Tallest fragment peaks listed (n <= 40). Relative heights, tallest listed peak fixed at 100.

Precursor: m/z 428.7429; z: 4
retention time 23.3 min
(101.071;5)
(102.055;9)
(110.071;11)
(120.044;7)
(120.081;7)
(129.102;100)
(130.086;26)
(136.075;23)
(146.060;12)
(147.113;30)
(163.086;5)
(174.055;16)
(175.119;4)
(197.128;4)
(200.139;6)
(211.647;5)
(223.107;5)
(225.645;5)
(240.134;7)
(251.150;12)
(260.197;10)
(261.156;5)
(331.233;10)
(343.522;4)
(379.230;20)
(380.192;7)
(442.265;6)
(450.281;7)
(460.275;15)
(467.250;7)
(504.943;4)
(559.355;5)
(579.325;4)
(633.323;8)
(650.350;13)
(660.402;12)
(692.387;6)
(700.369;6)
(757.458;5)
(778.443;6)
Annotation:
y(1) +K: 147.113
y(2) +L: 260.197
y(3) +A: 331.233
y(4) +E: 460.275
y(5) +W(+3.99): 650.350
y(6) +K: 778.443
y(11)(2+): 700.369
y(11)(3+): 467.250
y(12)(3+) +L: 504.943
b(2) +AK: 200.139
b(4) +LH: 450.281
b(4)(2+): 225.645
b(5) +E: 579.325
y(1)-H2O: 129.102
y(1)-NH3: 130.086
y(4)-H2O: 442.265
y(5)-NH3: 633.323
internal LHE: 380.192
imm(Q): 101.071
imm(E): 102.055
imm(H): 110.071
Proposed sequence: AKLHELNQKW(+3.99)EALK
Certainty: good, 90%
PTMs: oxidation to kynurenine on W10; Bonds covered: 10 of 13; From protein: Spectrin alpha chain, non-erythrocytic 1 (SPTAN1, Q13813); Location: 863-876; Residues whose order the peaks leave open: A1-K2, L6-Q8

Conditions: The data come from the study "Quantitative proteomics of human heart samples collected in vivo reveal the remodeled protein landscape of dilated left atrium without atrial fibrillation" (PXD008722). Taxonomy: Homo sapiens. Protease: trypsin. Fragment spectra were generated by HCD and measured on Q Exactive.